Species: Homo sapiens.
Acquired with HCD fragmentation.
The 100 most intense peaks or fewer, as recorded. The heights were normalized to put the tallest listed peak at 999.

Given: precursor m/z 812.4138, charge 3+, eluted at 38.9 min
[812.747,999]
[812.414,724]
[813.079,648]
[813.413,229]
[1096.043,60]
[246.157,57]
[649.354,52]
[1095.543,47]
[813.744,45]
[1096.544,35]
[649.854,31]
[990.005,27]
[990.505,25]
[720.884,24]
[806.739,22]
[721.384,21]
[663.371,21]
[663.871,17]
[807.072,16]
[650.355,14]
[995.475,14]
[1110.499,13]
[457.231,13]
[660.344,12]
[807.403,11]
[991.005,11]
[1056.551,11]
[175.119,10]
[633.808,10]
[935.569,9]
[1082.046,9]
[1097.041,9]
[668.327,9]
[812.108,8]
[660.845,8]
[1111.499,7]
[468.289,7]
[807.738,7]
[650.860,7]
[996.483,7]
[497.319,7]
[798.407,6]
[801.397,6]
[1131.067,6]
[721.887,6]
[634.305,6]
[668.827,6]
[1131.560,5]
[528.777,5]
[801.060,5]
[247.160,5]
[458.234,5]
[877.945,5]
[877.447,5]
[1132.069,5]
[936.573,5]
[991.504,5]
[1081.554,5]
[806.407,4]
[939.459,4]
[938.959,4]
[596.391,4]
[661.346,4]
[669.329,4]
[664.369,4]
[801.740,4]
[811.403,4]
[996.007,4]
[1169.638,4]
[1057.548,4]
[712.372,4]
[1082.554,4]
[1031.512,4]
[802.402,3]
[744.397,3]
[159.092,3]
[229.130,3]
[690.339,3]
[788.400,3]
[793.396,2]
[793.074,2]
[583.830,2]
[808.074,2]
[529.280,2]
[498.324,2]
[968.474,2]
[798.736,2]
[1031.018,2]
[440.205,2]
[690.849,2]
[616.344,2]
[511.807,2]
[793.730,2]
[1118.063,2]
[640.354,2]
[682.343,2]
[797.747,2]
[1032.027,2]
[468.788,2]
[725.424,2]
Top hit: WNRPQPSEDRLPSQQGLAEAR (near certain, 99%)
Modifications: none
Chemical formula: C103H163N35O34
Calculated monoisotopic mass: 2434.2102 Da
Protein: Phosphatidylinositol-3,5-bisphosphate 3-phosphatase MTMR14 (MTMR14, Q8NCE2)
Location: 491-511
Assignments: 159.092 immonium W, 175.119 y1, 229.130 y2-NH3, 246.157 y2, 247.160 y2 M+1, 440.205 b3-NH3, 457.231 b3, 458.234 b3 M+1, 528.777 y10++, 529.280 y10++ M+1, 616.344 y6, 633.808 b10++, 634.305 b10++ M+1, 663.371 y12++, 663.871 y12++ M+1, 664.369 y12++ M+2, 682.343 b5, 690.339 b11++, 712.372 y13-NH3++, 720.884 y13++, 721.384 y13++ M+1, 721.887 y13++ M+2, 744.397 y7, 806.407 precursor-H2O+++, 806.739 precursor-NH3+++, 807.072 precursor-NH3+++ M+1, 807.403 precursor-NH3+++ M+2, 807.738 precursor-NH3+++ M+3, 812.414 precursor+++, 812.747 precursor+++ M+1, 813.079 precursor+++ M+2, 813.413 precursor+++ M+3, 877.447 y16++, 877.945 y16++ M+1, 938.959 b16++, 939.459 b16++ M+1, 990.005 y18++, 990.505 y18++ M+1, 991.005 y18++ M+2, 991.504 y18++ M+3, 995.475 b8, 996.483 b8 M+1, 1031.018 b18++, 1031.512 b18++ M+1, 1056.551 y10, 1057.548 y10 M+1, 1095.543 b19++, 1096.043 b19++ M+1, 1096.544 b19++ M+2, 1097.041 b19++ M+3, 1110.499 b9, 1111.499 b9 M+1, 1131.067 b20++, 1131.560 b20++ M+1, 1132.069 b20++ M+2, 1169.638 y11